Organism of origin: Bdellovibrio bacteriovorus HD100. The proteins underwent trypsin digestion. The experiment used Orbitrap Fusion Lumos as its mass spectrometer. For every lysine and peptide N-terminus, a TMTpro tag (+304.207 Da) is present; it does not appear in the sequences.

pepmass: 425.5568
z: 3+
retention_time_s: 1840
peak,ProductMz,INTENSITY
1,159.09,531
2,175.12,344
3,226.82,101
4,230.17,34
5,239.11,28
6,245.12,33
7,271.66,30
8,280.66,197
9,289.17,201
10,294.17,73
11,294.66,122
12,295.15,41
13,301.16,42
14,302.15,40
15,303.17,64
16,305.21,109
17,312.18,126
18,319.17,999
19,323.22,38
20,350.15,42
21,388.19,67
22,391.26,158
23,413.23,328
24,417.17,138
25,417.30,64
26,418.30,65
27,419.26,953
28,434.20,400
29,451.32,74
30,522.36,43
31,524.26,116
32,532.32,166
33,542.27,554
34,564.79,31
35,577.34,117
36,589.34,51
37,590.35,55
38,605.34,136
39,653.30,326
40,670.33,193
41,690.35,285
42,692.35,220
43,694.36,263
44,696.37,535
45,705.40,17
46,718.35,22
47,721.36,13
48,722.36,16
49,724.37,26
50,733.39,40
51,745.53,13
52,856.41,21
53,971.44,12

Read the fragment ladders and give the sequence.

The neutral mass of the precursor (m/z 425.5568, 3+) is 1273.649 Da.

y series (read from the C-terminus; start 19.018, water plus a proton):
y1 175.12: +156.10 = R
y2 312.18: +137.06 = H
y3 413.23: +101.05 = T
y4 542.27: +129.04 = E
y5 670.33: +128.06 = Q
y6 856.41: +186.08 = W
What is left from the last y ion to MH+: 418.25 = N with the terminal +304.21

Here is the b series, read from the N-terminus and starting from a proton (1.007):
b1 419.26: +418.25 = N with the terminal +304.21
b2 605.34: +186.08 = W
b3 733.39: +128.05 = Q

Matched peptide: NWQETHR. Calculated mass: 1273.649 Da.

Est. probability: 0.99
Matched peaks: 419.26 -> b_1 | 542.27 -> y_4 | 159.09 -> Imm-W | 175.12 -> y_1 | 413.23 -> y_3 | 653.30 -> y_5-17 | 670.33 -> y_5 | 391.26 -> a_1 | 605.34 -> b_2 | 312.18 -> y_2 | 577.34 -> a_2 | 524.26 -> y_4-18 | 305.21 -> intact tag | 294.17 -> y_2-18 | 295.15 -> y_2-17 | 733.39 -> b_3 | 239.11 -> internal-TH | 856.41 -> y_6 | 705.40 -> a_3